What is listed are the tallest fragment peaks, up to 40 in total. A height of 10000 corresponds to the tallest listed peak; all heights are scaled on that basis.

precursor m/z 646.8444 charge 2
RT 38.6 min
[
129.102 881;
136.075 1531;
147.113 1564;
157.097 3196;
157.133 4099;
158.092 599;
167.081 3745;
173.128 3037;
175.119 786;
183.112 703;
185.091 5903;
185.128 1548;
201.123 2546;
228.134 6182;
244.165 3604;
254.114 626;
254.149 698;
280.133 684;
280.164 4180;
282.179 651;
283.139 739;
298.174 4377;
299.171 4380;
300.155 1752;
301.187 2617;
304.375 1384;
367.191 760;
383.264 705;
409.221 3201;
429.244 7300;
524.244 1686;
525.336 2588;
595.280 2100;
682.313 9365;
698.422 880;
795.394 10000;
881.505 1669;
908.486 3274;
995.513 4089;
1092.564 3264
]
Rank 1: ISPSILSADFSR (very strong)
Modified residues: none
Theoretical neutral mass: 1291.6772 Da
Share of listed intensity explained: 59%
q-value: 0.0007
Neutral mass: 1291.674 Da
Matched peaks: {"y7": 795.394, "y6": 682.313, "internal-SP": 185.091, "b3": 298.174, "b3-H2O": 280.164, "y9": 995.513, "internal-SP-H2O": 167.081, "y8": 908.486, "y10": 1092.564, "y3": 409.221, "internal-SP-CO": 157.097, "a2": 173.128, "b2": 201.123, "y5": 595.280, "y4": 524.244, "y1": 175.119, "b4-H2O": 367.191, "b2-H2O": 183.112, "y1-NH3": 158.092}

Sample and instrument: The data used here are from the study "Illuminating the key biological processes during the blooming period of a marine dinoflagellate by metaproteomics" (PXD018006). Source organism: Prorocentrum donghaiense. Conditions of this sample: material: cells (field phytoplankton); setting: coastal sea, dinoflagellate bloom area; extract: tryptic peptides, high-pH reversed-phase fraction. Enzyme used for proteolysis: trypsin. MS/MS on Q Exactive HF, fragmentation by HCD.